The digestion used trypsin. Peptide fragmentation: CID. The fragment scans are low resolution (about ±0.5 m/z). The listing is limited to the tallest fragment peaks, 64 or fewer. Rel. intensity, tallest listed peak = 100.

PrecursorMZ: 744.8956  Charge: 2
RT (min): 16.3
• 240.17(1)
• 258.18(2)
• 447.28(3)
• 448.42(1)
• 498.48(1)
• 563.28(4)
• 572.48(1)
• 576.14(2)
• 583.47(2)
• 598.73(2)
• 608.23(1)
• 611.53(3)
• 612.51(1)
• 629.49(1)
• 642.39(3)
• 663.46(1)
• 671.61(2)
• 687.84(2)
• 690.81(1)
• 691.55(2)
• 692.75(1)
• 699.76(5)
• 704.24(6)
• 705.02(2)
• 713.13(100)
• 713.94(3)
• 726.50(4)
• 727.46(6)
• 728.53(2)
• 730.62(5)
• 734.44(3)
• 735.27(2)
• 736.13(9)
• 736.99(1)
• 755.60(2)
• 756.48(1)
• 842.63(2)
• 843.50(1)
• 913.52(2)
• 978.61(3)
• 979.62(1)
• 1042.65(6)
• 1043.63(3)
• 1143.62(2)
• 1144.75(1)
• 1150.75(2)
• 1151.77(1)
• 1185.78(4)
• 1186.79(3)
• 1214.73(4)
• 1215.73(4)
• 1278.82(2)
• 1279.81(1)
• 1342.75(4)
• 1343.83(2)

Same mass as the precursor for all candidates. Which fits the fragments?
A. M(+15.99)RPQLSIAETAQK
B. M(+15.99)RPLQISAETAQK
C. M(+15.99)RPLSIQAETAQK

B fits best.

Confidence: firm, 99%
Fragment annotation:
m/z 736.13: prec-H2O²⁺
m/z 727.46: a6
m/z 1042.65: b9
m/z 1342.75: b12
m/z 1214.73: b11
m/z 1185.78: y11
m/z 1215.73: b11 13C
m/z 734.44: y7
m/z 1043.63: b9 13C
m/z 447.28: y4
m/z 1186.79: y11 13C
m/z 642.39: b5
m/z 842.63: b7
m/z 1143.62: b10
m/z 1343.83: b12 13C
m/z 913.52: b8
m/z 735.27: y7 13C
m/z 843.50: b7 13C
m/z 448.42: y4 13C
m/z 1144.75: b10 13C